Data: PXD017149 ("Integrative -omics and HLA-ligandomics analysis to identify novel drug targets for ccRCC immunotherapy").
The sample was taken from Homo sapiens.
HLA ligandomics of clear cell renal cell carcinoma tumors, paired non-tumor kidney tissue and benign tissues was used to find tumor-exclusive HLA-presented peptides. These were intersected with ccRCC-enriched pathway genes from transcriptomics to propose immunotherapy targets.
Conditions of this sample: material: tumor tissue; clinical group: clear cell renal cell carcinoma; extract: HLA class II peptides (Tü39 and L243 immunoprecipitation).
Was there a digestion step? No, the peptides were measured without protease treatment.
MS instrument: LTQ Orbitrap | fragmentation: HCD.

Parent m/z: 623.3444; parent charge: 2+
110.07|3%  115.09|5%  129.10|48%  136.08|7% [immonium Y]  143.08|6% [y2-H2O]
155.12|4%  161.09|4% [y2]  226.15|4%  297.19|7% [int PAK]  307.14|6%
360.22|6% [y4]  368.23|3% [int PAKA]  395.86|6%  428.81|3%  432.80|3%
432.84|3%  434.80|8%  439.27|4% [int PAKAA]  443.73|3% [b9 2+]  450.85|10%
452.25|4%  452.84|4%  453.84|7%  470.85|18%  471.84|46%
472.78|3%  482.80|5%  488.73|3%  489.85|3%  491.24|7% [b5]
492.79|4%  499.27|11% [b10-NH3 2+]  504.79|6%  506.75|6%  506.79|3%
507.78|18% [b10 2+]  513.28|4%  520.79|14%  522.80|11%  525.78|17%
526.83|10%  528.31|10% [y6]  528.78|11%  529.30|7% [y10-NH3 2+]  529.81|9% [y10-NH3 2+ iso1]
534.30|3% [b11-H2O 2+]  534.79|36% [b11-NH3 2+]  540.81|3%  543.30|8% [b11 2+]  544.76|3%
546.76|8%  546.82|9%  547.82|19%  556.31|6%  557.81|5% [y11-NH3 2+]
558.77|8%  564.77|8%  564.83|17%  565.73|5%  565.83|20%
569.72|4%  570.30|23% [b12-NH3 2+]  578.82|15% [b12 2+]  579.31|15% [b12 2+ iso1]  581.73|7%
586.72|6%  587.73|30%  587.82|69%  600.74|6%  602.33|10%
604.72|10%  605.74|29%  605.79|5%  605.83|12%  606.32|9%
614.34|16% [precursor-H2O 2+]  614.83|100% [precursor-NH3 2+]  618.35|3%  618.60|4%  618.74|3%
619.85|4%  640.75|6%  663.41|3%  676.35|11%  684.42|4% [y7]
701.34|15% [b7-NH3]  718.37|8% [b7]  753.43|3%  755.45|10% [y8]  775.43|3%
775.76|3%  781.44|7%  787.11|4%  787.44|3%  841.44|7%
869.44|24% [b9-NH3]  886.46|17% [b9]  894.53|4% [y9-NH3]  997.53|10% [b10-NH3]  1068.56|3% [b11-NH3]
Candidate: GGGYRARPAKAAA, 0.99
Share of listed intensity explained: 39%
Backbone bonds with an ion: 7 of 12
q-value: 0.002
Protein: Fibrinogen beta chain (FGB, P02675)
Residues the ladder does not order: G1-R5, P8-A9